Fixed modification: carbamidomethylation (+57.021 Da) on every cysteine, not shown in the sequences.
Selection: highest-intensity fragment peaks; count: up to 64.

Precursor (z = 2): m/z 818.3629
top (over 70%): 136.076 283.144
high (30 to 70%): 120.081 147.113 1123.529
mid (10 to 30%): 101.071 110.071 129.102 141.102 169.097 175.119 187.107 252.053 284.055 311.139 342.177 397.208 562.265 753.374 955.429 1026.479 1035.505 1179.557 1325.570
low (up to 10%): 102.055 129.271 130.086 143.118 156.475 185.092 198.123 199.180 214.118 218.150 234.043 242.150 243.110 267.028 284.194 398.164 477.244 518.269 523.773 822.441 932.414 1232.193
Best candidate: YFSDPASDENISYK
Confidence: confident
Modifications: none
Elemental formula: C73H102N16O27
Monoisotopic mass: 1634.7100 Da
Bond coverage: 8 of 13
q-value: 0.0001
Protein: Plectin isoform X1 (plecb, A0A8M9PDC8)
Location: 4895-4908
Residues the ladder does not order: Y1-F2, S7-D8, E9-I11, S12-Y13
Fragment ions: 102.055: imm(E); 120.081: imm(F); 129.102: y1-H2O; 130.086: y1-NH3; 136.076: imm(Y); 141.102: int(PA-CO); 147.113: y1; 169.097: int(PA); 283.144: a2; 311.139: b2; 397.208: y3; 398.164: b3; 562.265: y10++; 753.374: y6; 955.429: y8; 1026.479: y9; 1123.529: y10; 1325.570: y12

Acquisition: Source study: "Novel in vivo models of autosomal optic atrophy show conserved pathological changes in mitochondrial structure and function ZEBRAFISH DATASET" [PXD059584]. The analysed material came from Danio rerio. Sample conditions: material: larval heads. The peptides result from digestion with trypsin. Measured on Q Exactive. Multiply charged fragments may be listed at their singly charged m/z, since the data were charge-deconvoluted.